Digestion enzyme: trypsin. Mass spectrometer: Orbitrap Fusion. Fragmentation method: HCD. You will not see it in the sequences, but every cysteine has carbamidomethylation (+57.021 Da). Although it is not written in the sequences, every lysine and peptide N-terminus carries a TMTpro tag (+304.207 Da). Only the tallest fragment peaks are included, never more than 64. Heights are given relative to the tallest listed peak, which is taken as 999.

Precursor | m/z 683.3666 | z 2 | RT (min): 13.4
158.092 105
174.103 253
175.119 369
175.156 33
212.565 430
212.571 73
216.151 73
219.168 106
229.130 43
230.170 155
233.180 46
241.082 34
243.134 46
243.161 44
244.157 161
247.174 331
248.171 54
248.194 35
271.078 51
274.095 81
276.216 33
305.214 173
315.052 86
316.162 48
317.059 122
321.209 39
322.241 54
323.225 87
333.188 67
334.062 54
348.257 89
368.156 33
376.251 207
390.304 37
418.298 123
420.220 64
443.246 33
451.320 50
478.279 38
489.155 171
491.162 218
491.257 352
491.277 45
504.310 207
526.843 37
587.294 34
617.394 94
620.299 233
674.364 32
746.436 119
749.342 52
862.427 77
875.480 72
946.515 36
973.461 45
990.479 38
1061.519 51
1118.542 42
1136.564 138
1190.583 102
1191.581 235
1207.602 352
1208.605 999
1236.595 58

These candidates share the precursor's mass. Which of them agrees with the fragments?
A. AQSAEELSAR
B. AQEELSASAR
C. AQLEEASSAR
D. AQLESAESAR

Which one? C, AQLEEASSAR. Matched b and y ions per candidate: 6 for A, 8 for B, 14 for C and 10 for D.

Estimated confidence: 99%
Assigned peaks: [(175.119, "y1"), (491.257, "y5"), (620.299, "y6"), (376.251, "b1"), (504.310, "b2"), (305.214, "tag ion"), (746.436, "b4"), (158.092, "y1-NH3"), (617.394, "b3"), (348.257, "a1"), (862.427, "y8"), (875.480, "b5"), (333.188, "y3"), (420.220, "y4"), (749.342, "y7"), (316.162, "y3-NH3"), (973.461, "y9-NH3"), (229.130, "y2-NH3"), (990.479, "y9"), (946.515, "b6"), (674.364, "precursor-H2O 2+")]